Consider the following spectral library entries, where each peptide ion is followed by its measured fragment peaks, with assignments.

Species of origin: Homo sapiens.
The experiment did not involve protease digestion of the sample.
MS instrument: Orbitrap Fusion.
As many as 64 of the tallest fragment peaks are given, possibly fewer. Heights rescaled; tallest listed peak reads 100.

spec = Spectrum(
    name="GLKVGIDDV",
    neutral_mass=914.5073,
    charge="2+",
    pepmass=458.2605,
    mass_to_charge=[118.09,120.08,129.10,132.10,143.12,157.13,171.11,173.09,173.13,173.48,183.15,185.06,185.13,187.11,197.16,198.08,199.18,201.12,203.07,215.10,229.12,231.06,233.11,240.13,242.19,256.17,260.20,270.18,270.70,281.20,284.12,286.14,299.21,348.14,358.13,370.28,380.27,385.21,398.28,401.17,440.31,455.30,482.22,485.26,485.31,500.24,513.30,540.39,568.38,575.28,600.33,603.34,610.32,617.31,628.33,638.39,646.34,656.40,683.41,702.42,727.40,730.42,745.41,798.44],
    abundance=[36.2,4.4,100.0,7.2,82.5,20.8,16.4,4.6,18.6,15.2,5.8,7.3,4.9,14.6,5.2,5.1,6.0,9.4,6.1,4.9,5.4,13.1,18.6,4.4,5.8,5.2,5.7,5.5,4.0,4.3,6.3,5.3,8.0,4.5,6.0,6.7,17.7,8.4,40.0,10.8,3.7,16.6,3.7,15.7,5.2,11.4,18.5,6.6,8.4,7.9,3.6,3.9,4.1,4.2,39.1,5.1,5.9,4.6,8.0,7.8,6.2,10.8,40.2,17.4],
    ion=["y1","","","","a2","","b2","","","","","","","","","","","internal ID-CO","internal DD-CO","y2-H2O","internal ID","internal DD","y2","","internal LK","","","internal VGI","","b3-H2O","","internal GID","b3","y3","","a4","b4-H2O","internal VGID","b4","internal GIDD","","b5","","","","y5-H2O","","a6","b6","","","","","y6","","","","","b7","","y7-H2O","","y7","b8"]
)
Probability: 95%